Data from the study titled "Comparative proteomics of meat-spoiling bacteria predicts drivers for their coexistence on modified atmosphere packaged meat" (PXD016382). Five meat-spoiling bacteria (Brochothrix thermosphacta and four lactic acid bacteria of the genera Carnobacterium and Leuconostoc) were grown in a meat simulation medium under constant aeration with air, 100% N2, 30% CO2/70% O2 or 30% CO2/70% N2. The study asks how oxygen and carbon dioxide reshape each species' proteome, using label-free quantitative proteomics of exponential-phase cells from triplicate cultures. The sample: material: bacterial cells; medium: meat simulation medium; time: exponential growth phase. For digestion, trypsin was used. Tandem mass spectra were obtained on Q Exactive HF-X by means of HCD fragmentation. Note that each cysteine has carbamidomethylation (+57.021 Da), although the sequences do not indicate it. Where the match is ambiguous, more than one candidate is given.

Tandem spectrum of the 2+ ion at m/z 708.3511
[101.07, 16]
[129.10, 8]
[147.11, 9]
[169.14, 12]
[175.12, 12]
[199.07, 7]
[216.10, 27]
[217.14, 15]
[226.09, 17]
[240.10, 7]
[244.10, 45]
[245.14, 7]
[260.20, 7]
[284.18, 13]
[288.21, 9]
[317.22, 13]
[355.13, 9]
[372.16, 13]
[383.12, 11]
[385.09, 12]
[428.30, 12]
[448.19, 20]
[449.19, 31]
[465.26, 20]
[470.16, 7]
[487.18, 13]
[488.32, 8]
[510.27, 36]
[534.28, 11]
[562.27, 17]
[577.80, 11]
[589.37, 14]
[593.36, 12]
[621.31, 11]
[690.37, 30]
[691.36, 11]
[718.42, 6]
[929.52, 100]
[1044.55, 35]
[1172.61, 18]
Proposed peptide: NEQDPNETTVLR (confidence 99%)
Elemental formula: C57H94N18O24
Monoisotopic mass: 1414.6688 Da
Precursor mass error: +13.3 ppm
Matched intensity: 55%
Cleavages seen: 8 of 11
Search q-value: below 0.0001
Taxon: Carnobacterium divergens
Precursor neutral mass: 1414.688 Da
Order taken from the database: N1-E2, P5-N6, T9-V10
Fragment assignments: imm. Q at 101.07, y1 at 175.12, a2 at 216.10, b2-H2O at 226.09, b2 at 244.10, y2 at 288.21, b3-NH3 at 355.13, b3 at 372.16, y8++ at 465.26, b4-NH3 at 470.16, b4 at 487.18, y4 at 488.32, y10-H2O++ at 577.80, y5 at 589.37, y6 at 718.42, y8 at 929.52, y9 at 1044.55, y10 at 1172.61